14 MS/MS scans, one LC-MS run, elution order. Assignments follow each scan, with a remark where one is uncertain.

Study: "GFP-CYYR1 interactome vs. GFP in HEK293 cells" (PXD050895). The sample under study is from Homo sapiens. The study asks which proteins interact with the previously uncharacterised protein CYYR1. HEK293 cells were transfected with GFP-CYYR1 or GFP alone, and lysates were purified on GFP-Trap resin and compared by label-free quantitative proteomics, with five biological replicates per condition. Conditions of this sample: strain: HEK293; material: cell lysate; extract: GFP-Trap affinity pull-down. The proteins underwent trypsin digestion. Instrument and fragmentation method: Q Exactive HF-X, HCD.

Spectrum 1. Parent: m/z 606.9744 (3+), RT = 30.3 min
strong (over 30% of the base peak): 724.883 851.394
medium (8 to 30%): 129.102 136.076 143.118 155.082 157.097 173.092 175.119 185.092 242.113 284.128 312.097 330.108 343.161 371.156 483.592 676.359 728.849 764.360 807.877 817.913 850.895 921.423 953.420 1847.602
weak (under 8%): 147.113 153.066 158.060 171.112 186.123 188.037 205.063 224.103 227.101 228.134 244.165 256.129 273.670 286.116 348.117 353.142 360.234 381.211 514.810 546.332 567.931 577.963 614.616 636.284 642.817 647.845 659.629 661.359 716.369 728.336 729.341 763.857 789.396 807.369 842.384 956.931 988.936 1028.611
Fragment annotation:
175.119  y1 +R
647.845  y13 2+
676.359  y14 2+ +G
724.883  y15 2+ +P
817.913  y17 2+ +GE
577.963  y18 3+ +P
185.092  b2 +SP
242.113  b3 +G
371.156  b4 +E
716.369  y15-NH3 2+
224.103  b3-H2O
353.142  b4-H2O
157.097  a2
343.161  a4
Peptide: SPGEPGGAAPEREVPAAAR
Match confidence: 0.90

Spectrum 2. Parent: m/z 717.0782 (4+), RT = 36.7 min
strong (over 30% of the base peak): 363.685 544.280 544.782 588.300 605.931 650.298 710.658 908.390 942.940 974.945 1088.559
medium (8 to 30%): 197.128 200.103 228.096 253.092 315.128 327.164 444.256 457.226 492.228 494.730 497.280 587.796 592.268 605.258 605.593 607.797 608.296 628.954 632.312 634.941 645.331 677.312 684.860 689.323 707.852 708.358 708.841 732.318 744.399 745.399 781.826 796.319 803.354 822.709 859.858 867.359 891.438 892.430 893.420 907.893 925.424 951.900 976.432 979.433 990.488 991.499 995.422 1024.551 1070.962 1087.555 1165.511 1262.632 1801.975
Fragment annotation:
363.685  y5 2+
494.730  y7 2+ +FD
822.709  y20 3+
253.092  b2 +DH
708.358  y5-H2O
650.298  y10-NH3 2+
Peptide: DHFGFNPEKPWGHRGDFDEREHR
Match confidence: 0.60

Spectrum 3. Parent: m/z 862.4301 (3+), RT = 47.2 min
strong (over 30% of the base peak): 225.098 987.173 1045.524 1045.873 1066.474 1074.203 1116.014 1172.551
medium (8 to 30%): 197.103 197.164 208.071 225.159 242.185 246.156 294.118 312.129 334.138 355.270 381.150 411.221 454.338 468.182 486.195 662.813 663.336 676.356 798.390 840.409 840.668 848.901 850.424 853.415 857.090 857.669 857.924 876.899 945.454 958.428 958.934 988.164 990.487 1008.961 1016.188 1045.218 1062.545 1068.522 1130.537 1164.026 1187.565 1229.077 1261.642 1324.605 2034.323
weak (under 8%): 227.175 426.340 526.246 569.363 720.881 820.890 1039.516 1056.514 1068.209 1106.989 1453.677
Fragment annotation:
411.221  y3 +YTK
526.246  y4 +D
798.390  y7 +SGK
945.454  y8 +F
1130.537  y11 +GGA
1187.565  y12 +G
1324.605  y13 +H
662.813  y13 2+
876.899  y18 2+
958.428  y19 2+ +Y
1008.961  y20 2+ +T
1066.474  y21 2+ +D
1116.014  y22 2+ +V
1172.551  y23 2+ +I
1229.077  y24 2+ +I
242.185  b2 +KI
355.270  b3 +I
454.338  b4 +V
569.363  b5 +D
1261.642  b12
1056.514  y10-NH3
1106.989  y22-H2O 2+
1164.026  y23-NH3 2+
225.159  b2-NH3
426.340  a4
958.934  y19 2+ isotope
Peptide: KIIVDTYGGWGAHGGGAFSGKDYTK
Match confidence: 0.99

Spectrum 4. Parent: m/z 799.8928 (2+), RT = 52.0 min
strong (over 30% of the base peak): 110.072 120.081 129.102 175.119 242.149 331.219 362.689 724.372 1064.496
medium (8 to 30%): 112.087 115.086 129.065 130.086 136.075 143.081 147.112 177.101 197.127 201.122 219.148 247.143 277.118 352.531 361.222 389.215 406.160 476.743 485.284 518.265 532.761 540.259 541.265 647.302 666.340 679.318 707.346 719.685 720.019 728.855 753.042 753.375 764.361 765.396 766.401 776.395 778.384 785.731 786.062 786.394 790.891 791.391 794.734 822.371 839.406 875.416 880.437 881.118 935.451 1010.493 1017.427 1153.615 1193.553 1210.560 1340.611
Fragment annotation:
175.119  y1 +R
331.219  y2 +R
724.372  y5 +TYE
839.406  y6 +D
476.743  y7 2+ +I
541.265  y8 2+ +E
1210.560  y9 +E
679.318  y10 2+ +F
728.855  y11 2+ +V
143.081  b2 +AA
242.149  b3 +V
389.215  b4 +F
518.265  b5 +E
647.302  b6 +E
875.416  b8 +ID
707.346  y5-NH3
822.371  y6-NH3
935.451  y7-NH3
1064.496  y8-NH3
1340.611  y10-NH3
115.086  a2
361.222  a4
790.891  precursor-H2O 2+
219.148  int. VF-CO
247.143  int. VF
277.118  int. FE
406.160  int. FEE
112.087  immonium R-NH3
120.081  immonium F
136.075  immonium Y
791.391  precursor-H2O 2+ isotope
Peptide: AAVFEEIDTYERR
Match confidence: 0.99

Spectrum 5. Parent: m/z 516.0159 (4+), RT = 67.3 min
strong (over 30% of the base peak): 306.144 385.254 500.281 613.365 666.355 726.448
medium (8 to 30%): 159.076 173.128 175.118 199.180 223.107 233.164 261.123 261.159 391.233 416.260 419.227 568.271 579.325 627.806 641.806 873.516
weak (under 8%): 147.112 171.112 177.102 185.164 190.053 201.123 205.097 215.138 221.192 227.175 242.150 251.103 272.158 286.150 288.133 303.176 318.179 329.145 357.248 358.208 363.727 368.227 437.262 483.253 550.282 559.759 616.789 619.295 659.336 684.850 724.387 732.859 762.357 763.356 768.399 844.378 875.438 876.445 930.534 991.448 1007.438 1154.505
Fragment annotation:
175.118  y1 +R
303.176  y2 +Q
416.260  y3 +L
579.325  y4 +Y
666.355  y5 +S
568.271  b10 2+
641.806  b11 2+ +F
286.150  y2-NH3
876.445  y15-H2O 2+
559.759  b10-NH3 2+
732.859  b13-H2O 2+
Peptide: KYEGGRELSDFISYLQR
Match confidence: 0.90

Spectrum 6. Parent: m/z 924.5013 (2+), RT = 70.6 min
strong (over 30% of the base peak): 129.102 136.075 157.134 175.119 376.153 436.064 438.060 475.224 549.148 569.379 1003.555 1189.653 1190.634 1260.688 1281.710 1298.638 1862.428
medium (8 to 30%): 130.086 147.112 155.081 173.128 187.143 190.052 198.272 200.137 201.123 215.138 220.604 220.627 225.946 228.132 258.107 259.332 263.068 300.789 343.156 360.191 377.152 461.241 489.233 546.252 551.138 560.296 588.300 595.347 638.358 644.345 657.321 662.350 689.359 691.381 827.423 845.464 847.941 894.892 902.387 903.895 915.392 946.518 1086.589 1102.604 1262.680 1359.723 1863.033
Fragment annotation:
175.119  y1 +R
946.518  y10
1003.555  y11 +G
1102.604  y12 +V
1189.653  y13 +S
1260.688  y14 +A
376.153  b3 +LDM(ox)
489.233  b4 +L
588.300  b5 +V
595.347  b6-CH4SO
827.423  b8-H2O
201.123  a2
461.241  a4
360.191  int. M(ox)LV
475.224  int. DM(ox)LV
Peptide: LDM(ox)LVASVGTGGTITGIAR
Match confidence: 0.90

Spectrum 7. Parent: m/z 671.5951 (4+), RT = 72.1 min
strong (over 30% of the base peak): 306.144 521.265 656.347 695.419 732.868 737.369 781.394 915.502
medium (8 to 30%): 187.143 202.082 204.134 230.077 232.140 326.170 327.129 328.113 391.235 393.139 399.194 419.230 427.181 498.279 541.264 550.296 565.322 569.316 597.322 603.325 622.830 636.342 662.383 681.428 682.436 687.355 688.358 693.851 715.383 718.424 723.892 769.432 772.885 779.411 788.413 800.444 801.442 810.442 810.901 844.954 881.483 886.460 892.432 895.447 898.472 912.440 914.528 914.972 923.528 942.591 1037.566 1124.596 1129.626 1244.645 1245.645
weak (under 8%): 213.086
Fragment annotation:
232.140  y2 +GR
732.868  y12 2+
781.394  y13 2+ +P
521.265  y13 3+
886.460  y15 2+ +PL
914.972  y16 2+ +G
912.440  b9
772.885  y13-NH3 2+
327.129  int. PND
Peptide: TSLNPNDLGPLPPGWEERIHLDGR
Match confidence: 0.90

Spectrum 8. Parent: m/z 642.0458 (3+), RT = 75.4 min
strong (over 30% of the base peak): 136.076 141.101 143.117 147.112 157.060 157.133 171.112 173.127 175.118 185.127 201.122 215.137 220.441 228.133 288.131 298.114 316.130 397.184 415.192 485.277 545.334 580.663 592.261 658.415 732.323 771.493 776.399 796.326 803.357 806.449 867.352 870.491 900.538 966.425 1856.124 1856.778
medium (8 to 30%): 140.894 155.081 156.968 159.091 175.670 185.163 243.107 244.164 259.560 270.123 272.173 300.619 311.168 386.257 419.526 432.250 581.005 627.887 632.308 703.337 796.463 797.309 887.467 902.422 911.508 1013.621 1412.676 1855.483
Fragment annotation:
175.118  y1 +R
432.250  y3 +KE
545.334  y4 +L
658.415  y5 +L
771.493  y6 +L
386.257  y6 2+
900.538  y7 +E
1013.621  y8 +L
806.449  y13 2+
870.491  y14 2+ +K
580.663  y14 3+
185.127  b2 +AL
157.133  a2
Peptide: ALKDQINQLELLLKER
Match confidence: 0.99

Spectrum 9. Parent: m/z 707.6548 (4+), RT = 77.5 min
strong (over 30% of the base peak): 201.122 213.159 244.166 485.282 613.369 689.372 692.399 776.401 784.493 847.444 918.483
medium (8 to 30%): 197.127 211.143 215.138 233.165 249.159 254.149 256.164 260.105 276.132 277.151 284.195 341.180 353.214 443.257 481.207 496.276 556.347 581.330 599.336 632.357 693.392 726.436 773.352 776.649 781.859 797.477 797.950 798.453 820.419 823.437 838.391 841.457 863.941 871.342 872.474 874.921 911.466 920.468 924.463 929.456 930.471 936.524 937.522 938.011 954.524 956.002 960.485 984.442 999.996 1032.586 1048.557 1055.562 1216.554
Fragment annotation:
244.166  y2 +PK
443.257  y4 +AQ
556.347  y5 +I
613.369  y6 +G
726.436  y7 +L
797.477  y8 +A
937.522  y17 2+
599.336  b5
841.457  b7 +IE
954.524  b8 +L
1055.562  y10-H2O
353.214  b3-H2O
581.330  b5-H2O
823.437  b7-H2O
936.524  b8-H2O
215.138  a2
284.195  int. LGI
Peptide: EIKEVIELPVKHPELFEALGIAQPK
Match confidence: 0.90

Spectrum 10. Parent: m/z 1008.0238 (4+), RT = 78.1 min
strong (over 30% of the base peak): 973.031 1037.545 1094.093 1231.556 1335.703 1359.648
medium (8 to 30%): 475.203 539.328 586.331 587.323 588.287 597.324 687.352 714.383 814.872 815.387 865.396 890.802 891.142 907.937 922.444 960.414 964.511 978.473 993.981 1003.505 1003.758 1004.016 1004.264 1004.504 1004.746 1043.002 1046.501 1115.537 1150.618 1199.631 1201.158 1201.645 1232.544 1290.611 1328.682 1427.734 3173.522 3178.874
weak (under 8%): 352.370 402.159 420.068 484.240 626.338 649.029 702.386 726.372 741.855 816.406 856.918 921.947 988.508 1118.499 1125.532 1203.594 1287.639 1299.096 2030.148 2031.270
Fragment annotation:
973.031  y20 2+
649.029  y20 3+
1037.545  y21 2+ +E
1094.093  y22 2+ +I
1150.618  y23 2+ +I
1201.158  y24 2+ +T
1335.703  y27 2+ +PGD
890.802  y27 3+
960.414  b8
1118.499  b10 +GT
1231.556  b11 +L
1359.648  b12 +K
814.872  b15 2+ +PGD
865.396  b16 2+ +T
921.947  b17 2+ +I
978.473  b18 2+ +I
1043.002  b19 2+ +E
964.511  y20-NH3 2+
1003.505  precursor-H2O 4+
1003.758  precursor-NH3 4+
484.240  int. PGDTI
597.324  int. PGDTII
891.142  y27 3+ isotope
922.444  b17 2+ isotope
1004.016  precursor-NH3 4+ isotope
1004.264  precursor-NH3 4+ 2nd isotope
Peptide: MIEDAERDGTLKPGDTIIEPTSGNTGIGLALAAAVRGYR
Match confidence: 0.60

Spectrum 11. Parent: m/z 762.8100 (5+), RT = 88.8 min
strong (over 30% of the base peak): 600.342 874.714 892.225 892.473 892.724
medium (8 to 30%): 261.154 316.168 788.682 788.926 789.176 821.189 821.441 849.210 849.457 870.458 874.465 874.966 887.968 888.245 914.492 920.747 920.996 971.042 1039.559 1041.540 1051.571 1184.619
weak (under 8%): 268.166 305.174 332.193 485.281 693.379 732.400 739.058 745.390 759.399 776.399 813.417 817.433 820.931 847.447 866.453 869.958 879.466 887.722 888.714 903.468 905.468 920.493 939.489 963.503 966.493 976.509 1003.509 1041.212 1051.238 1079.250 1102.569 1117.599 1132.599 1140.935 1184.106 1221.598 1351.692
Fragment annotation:
261.154  y2 +NK
332.193  y3 +A
600.342  y10 2+
914.492  y16 2+
971.042  y17 2+ +L
1039.559  y18 2+ +H
693.379  y18 3+
739.058  y19 3+ +H
1051.238  y27 3+
316.168  b3 +MLA
869.958  y15-H2O 2+
870.458  y15-NH3 2+
1351.692  b12-H2O
1132.599  b20-H2O 2+
759.399  precursor-NH3 5+
1051.571  y27 3+ isotope
Peptide: MLATLEPEQRAEIIHHLADLLTDQRDEILLANK
Match confidence: 0.90

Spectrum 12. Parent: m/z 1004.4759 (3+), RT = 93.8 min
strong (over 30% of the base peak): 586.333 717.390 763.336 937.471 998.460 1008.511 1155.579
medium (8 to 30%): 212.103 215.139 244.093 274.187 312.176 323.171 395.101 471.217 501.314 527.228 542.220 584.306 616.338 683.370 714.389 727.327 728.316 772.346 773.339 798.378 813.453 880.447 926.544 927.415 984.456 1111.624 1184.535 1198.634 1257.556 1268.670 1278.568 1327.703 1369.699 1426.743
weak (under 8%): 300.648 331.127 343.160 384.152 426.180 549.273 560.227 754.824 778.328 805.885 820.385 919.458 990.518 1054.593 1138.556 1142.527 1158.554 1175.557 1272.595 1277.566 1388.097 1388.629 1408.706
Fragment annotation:
274.187  y2 +VR
501.314  y4 +NL
616.338  y5 +D
717.390  y6 +T
880.447  y7 +Y
937.471  y8 +G
1008.511  y9 +A
1155.579  y10 +F
1268.670  y11 +L
1369.699  y12 +T
927.415  b9
998.460  b10 +A
1184.535  b11 +W
919.458  y8-H2O
1138.556  y10-NH3
215.139  int. TL
244.093  int. ADG
323.171  int. PPQ
331.127  int. TDN
343.160  int. DNL
426.180  int. PPQC
527.228  int. PPQCT
Peptide: AEPPQCTSLAWSADGQTLFAGYTDNLVR
Match confidence: 0.90

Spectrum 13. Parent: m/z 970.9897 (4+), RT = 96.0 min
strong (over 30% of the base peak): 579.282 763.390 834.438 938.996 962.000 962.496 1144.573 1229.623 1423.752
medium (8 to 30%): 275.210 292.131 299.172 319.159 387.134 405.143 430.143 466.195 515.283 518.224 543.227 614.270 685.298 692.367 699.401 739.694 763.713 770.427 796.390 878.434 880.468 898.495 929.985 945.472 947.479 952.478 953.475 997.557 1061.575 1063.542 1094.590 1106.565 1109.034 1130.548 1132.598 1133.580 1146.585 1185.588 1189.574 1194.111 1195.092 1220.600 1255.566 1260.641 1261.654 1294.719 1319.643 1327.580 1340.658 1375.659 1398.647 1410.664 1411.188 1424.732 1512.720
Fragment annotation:
319.159  y3 +GDK
466.195  y4 +M(ox)
579.282  y5 +L
692.367  y6 +I
763.390  y7 +A
834.438  y8 +A
962.496  y9 +Q
1061.575  y10 +V
1132.598  y11 +A
1260.641  y13 +GA
1423.752  y14 +Y
878.434  b7
1109.034  b19 2+
739.694  b19 3+
1144.573  b20 2+ +A
1194.111  b21 2+ +V
796.390  b21 3+
1229.623  b22 2+ +A
515.283  y5-CH4SO
699.401  y7-CH4SO
898.495  y9-CH4SO
945.472  y9-NH3
1189.574  b10-NH3
929.985  b16-NH3 2+
1185.588  b21-NH3 2+
1220.600  b22-H2O 2+
292.131  int. AYG
299.172  int. AVQ
1261.654  y13 isotope
Peptide: LLQDFFNGRDLNKSINPDEAVAYGAAVQAAILM(ox)GDK
Match confidence: 0.90

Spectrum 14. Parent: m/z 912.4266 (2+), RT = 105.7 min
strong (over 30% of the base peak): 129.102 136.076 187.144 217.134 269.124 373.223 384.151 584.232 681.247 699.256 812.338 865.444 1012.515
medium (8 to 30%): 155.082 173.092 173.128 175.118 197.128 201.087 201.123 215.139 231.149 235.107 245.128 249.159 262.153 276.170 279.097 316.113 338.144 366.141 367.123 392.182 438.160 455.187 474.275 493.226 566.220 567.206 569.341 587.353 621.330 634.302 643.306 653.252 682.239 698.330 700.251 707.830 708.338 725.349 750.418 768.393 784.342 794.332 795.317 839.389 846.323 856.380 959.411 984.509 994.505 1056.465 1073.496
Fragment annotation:
959.411  y8
1056.465  y9 +P
768.393  b7
865.444  b8 +P
839.389  b15 2+
129.102  y1-H2O
136.076  immonium Y
Peptide: KTHSGEKPYECTRCGK
Match confidence: 0.60